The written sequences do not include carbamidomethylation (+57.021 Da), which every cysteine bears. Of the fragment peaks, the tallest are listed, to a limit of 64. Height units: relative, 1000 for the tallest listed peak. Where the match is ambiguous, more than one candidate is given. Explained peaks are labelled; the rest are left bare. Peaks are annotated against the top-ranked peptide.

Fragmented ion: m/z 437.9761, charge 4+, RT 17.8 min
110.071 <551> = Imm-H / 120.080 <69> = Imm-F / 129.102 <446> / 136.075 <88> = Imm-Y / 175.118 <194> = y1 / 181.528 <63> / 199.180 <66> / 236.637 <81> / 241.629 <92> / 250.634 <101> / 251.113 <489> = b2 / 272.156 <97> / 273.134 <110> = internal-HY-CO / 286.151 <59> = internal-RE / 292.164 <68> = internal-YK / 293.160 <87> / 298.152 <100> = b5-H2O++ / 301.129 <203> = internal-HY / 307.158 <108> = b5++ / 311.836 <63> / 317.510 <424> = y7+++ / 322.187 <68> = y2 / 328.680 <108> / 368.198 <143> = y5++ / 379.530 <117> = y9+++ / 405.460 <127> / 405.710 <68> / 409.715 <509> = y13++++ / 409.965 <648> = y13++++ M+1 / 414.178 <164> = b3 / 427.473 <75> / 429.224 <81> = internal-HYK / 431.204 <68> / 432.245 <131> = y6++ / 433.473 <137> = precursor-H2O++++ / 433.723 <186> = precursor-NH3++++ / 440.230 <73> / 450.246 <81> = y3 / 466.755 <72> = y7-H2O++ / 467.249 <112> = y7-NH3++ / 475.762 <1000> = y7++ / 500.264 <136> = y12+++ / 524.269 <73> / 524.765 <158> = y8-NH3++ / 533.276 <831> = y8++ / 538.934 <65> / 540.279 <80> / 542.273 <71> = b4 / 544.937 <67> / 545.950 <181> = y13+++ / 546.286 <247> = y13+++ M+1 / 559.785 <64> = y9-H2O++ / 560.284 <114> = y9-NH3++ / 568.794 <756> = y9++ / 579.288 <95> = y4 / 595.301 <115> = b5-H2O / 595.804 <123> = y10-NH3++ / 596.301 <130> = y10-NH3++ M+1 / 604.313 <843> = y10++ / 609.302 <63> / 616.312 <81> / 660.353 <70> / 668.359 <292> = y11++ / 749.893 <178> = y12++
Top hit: [+42.0106]-AHYKAADSKREQFR (99%)
PTMs: acetylation on the N-terminus | Elemental formula: C76H117N25O23 | Error: -0.1 ppm | Explained intensity: 83% | Bond coverage: 13 of 13 | Protein's organism: Homo sapiens | Measured neutral mass: 1747.875 Da

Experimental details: organism=Homo sapiens. The study asks whether N-terminal cysteine proteins are acetylated by NatA or oxidised by the oxygen-sensing enzyme ADO. Here, FLAG-tagged JunB was immunoprecipitated from ADO knockout HAP1 cells treated with control siRNA or siRNA against NAA10 or NAA20, with two biological replicates each. The JunB N-terminal acetylation status was then determined by LC-MS/MS. Proteolysis: trypsin. The mass spectrometer used was Orbitrap Eclipse, with HCD as the fragmentation method.